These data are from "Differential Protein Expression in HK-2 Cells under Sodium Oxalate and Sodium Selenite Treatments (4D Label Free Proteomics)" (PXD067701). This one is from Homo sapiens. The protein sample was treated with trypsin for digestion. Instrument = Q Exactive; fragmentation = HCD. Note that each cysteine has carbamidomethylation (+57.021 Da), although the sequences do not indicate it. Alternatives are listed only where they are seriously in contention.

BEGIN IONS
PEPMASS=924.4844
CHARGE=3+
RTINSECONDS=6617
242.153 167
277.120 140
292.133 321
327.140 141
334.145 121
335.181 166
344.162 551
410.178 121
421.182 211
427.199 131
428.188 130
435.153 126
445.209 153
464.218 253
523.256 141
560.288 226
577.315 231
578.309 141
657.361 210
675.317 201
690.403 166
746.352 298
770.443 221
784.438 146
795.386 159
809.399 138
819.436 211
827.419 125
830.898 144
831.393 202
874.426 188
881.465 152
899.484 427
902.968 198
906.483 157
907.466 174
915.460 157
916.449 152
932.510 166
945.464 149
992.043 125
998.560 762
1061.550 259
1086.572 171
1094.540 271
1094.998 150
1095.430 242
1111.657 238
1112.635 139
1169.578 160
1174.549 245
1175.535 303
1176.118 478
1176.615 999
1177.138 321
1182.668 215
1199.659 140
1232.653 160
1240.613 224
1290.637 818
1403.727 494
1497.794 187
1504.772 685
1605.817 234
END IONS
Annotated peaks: 657.361 = y6; 770.443 = y7 +L; 899.484 = y8 +E; 998.560 = y9 +V; 1111.657 = y10 +I; 1182.668 = y11 +A; 1497.794 = y14 +GEE; 992.043 = y18^2+; 1176.118 = y22^2+; 292.133 = b3 +SGF; 421.182 = b4 +E; 1175.535 = b11; 795.386 = b15^2+; 830.898 = b16^2+ +A; 881.465 = y8-H2O; 1240.613 = b24-NH3^2+; 334.145 = int GFE; 445.209 = int FEPA; 831.393 = b16^2+ isotope; 1176.615 = y22^2+ isotope
Interpretation: SGFEPASLKEEVGEEAIVELVEN(-17.03)GKK (long shot, 35%); else anything else (likely, 65%)
Measured neutral mass: 2770.431 Da